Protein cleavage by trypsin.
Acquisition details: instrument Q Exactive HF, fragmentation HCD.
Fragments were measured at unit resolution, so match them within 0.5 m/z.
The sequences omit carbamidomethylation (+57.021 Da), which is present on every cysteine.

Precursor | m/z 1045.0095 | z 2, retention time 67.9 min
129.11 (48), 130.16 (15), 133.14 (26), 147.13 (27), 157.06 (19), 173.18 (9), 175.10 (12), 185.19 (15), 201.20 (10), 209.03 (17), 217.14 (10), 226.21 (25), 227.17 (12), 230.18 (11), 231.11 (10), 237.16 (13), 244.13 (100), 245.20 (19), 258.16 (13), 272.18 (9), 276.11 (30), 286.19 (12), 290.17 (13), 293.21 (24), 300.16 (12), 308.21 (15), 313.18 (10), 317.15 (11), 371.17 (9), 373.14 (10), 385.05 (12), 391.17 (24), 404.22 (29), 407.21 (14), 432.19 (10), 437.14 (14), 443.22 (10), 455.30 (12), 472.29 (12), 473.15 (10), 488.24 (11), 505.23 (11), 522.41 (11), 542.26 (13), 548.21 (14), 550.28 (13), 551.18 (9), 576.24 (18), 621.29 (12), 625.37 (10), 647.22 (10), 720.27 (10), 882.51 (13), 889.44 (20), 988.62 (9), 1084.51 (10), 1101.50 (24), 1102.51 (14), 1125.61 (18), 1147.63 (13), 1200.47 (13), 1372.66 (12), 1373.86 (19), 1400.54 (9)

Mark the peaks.
244.13 -> y2, 129.11 -> a2, 404.22 -> a4, 147.13 -> y1, 226.21 -> y2-H2O, 391.17 -> y3, 1101.50 -> b10, 889.44 -> y8, 157.06 -> b2, 576.24 -> y5, 1125.61 -> y10, 1102.51 -> b10 iso1, 542.26 -> b5-H2O, 1200.47 -> b11, 317.15 -> b3, 505.23 -> y4, 488.24 -> y4-NH3, 373.14 -> y3-H2O, 1084.51 -> b10-NH3, 432.19 -> b4, 647.22 -> b6, 988.62 -> y9, 1400.54 -> b13

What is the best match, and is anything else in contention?
GVCDQSFGIHVAELANFPK
Reliability: 0.99

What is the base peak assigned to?
The peak at m/z 244.13 belongs to y2, i.e. the last 2 residues (PK), charge 1+.